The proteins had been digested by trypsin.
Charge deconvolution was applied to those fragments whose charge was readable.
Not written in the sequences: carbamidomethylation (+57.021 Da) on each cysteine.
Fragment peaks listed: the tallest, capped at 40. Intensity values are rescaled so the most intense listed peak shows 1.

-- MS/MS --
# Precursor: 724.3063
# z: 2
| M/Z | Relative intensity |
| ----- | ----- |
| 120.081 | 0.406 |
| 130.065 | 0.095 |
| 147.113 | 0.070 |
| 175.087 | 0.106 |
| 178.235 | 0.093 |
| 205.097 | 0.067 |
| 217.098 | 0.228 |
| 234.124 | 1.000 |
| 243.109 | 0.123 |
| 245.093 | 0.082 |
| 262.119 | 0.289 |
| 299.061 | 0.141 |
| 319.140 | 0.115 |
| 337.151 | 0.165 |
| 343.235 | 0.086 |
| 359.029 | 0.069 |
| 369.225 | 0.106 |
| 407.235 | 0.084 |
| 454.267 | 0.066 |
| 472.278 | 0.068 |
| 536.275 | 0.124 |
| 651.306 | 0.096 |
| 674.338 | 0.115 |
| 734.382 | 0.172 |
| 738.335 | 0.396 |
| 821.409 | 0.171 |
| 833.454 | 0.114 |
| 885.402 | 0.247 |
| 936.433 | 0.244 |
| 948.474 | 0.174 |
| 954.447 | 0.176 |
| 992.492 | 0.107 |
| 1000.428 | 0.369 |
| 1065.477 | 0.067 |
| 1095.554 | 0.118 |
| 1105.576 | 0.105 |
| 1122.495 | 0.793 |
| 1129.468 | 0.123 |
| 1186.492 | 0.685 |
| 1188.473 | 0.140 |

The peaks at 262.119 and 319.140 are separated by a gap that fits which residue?
The spacing of 57.021 matches glycine (G), whose residue mass is 57.021.

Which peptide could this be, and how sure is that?
NFGEDFSDEM(ox)LK
ID confidence: 99%

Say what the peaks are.
imm(F) at 120.081 | y1 at 147.113 | int(FG) at 205.097 | a2 at 234.124 | b2-NH3 at 245.093 | b2 at 262.119 | b3 at 319.140 | y3-CH4SO at 343.235 | y3 at 407.235 | y4-CH4SO at 472.278 | y4 at 536.275 | y5 at 651.306 | y6-CH4SO at 674.338 | y6 at 738.335 | y7-CH4SO at 821.409 | y7 at 885.402 | y8-CH4SO at 936.433 | y8 at 1000.428 | y9-CH4SO at 1065.477 | y10-CH4SO at 1122.495 | y9 at 1129.468 | y10 at 1186.492

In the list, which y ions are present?
y1, y3, y4, y5, y6, y7, y8, y9 and y10.

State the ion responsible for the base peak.
It is a2 at m/z 234.124: the first 2 residues (NF), charge 1+, minus CO.